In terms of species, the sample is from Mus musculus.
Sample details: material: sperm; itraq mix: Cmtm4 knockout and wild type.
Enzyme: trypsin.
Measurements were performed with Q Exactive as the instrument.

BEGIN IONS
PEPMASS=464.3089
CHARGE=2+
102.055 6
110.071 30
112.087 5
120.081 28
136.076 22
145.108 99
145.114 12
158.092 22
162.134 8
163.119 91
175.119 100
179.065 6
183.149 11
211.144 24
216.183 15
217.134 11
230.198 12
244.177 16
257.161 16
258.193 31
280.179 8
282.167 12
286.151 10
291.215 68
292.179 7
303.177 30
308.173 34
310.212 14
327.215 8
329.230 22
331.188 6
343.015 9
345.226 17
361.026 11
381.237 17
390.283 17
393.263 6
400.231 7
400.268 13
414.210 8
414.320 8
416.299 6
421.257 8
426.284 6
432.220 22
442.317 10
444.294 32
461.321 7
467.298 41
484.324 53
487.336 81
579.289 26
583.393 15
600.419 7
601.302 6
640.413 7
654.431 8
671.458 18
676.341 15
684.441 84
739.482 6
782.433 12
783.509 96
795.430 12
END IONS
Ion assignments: 112.087 -> imm. R-NH3 | 145.108 -> cleaved tag | 158.092 -> y1-NH3 | 175.119 -> y1 | 216.183 -> a1 | 244.177 -> b1 | 257.161 -> y2-NH3 | 310.212 -> int(VPL) | 327.215 -> b2-H2O | 345.226 -> b2 | 416.299 -> a3 | 426.284 -> b3-H2O | 444.294 -> b3 | 467.298 -> y4-NH3 | 484.324 -> y4 | 583.393 -> y5 | 654.431 -> b5 | 684.441 -> y6
Hits:
1) (+144.10)-VTVPLVR (confidence 98%)
Monoisotopic mass: 926.6035 Da
Error: -0.3 ppm
Matched intensity: 38%
Bond coverage: 5 of 6
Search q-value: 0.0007
Precursor neutral mass: 926.603 Da